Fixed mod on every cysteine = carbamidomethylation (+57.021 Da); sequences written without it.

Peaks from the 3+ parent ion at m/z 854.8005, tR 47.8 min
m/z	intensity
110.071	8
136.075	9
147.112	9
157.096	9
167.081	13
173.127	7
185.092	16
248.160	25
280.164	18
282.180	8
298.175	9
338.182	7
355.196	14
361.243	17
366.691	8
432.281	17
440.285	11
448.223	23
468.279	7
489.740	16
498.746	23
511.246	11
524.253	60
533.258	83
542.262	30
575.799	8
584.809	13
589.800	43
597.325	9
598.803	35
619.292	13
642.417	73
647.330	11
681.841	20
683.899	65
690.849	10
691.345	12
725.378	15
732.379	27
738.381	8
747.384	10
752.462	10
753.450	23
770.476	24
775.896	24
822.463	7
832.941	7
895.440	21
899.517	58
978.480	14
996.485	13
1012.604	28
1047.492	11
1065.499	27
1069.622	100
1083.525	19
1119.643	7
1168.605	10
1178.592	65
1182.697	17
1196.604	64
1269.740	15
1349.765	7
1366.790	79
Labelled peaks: 110.071 [imm H], 136.075 [imm Y], 147.112 [y1], 157.096 [int PS-28], 167.081 [int PS-18], 173.127 [a2], 185.092 [int PS], 248.160 [y2], 280.164 [int SLP-18], 282.180 [int PLA], 298.175 [int SLP], 338.182 [b3], 355.196 [int PSLG], 361.243 [y3], 366.691 [b7^2], 432.281 [y4], 448.223 [b8^2], 468.279 [int PSLGL], 489.740 [b9-18^2], 498.746 [b9^2], 533.258 [b10-18^2], 542.262 [b10^2], 589.800 [b11-18^2], 597.325 [int PSLGLE], 598.803 [b11^2], 619.292 [b6], 642.417 [y6], 647.330 [b12^2], 681.841 [b13-18^2], 683.899 [y13^2], 690.849 [b13^2], 691.345 [b13^2 iso1], 732.379 [b7], 738.381 [b14-18^2], 747.384 [b14^2], 752.462 [y7-18], 753.450 [y7-17], 770.476 [y7], 775.896 [b15^2], 895.440 [b8], 899.517 [y8], 978.480 [b9-18], 996.485 [b9], 1012.604 [y9], 1065.499 [b10-18], 1069.622 [y10], 1083.525 [b10], 1168.605 [a11], 1178.592 [b11-18], 1182.697 [y11], 1196.604 [b11], 1269.740 [y12], 1349.765 [y13-17], 1366.790 [y13]
Peptide: SLHGSHLYTSLPSLGLEQPLALTK [very strong, 99%]
Modifications: none
Share of listed intensity explained: 90%
Taxon: Homo sapiens

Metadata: Organism of origin: Homo sapiens. Frag. method: HCD.